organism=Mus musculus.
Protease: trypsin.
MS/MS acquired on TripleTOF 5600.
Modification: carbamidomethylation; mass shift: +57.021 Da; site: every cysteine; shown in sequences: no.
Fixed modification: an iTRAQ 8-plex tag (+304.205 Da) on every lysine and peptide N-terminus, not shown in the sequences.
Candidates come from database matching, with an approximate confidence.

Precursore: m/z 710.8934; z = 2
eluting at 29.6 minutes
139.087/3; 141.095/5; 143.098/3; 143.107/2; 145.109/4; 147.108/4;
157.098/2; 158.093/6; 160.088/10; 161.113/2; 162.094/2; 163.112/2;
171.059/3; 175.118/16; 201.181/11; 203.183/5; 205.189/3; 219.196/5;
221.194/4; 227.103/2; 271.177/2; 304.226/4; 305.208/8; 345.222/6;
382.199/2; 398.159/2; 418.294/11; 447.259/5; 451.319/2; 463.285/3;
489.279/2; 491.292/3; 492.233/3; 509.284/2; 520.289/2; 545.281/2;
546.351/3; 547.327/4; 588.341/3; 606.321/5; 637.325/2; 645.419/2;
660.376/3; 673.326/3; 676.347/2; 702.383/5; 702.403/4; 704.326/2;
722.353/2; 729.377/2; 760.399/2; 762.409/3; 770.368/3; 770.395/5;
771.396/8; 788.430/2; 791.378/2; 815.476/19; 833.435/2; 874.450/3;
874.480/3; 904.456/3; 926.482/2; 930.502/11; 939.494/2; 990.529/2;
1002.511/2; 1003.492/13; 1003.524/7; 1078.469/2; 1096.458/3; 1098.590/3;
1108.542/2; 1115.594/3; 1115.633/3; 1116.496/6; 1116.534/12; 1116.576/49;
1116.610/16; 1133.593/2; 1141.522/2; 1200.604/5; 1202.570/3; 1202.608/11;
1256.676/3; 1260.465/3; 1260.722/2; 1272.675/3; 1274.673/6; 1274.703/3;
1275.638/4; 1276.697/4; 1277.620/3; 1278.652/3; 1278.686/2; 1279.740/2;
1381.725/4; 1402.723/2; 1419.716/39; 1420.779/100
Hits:
- WDLSAQQIR (prob. 98%)
Chemical formula: C56[13C]7H101N18[15N]O18 | Monoisotopic mass: 1419.7777 Da | Matched intensity: 37% | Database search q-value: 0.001 | From protein: Thimet oligopeptidase (Thop1, Q8C1A5) | Protein positions: 26-34 | Organism: Mus musculus | Observed mass: 1419.772 Da | Order taken from the database: S4-Q7
Explained peaks: y1 at 175.118, y6 at 702.383, y7 at 815.476, y8 at 930.502, b1 at 491.292, b2 at 606.321, b7 at 1133.593, y1-NH3 at 158.093, y2-NH3 at 271.177, b4-H2O at 788.430, b7-H2O at 1115.594, b7-NH3 at 1116.576, precursor at 1420.779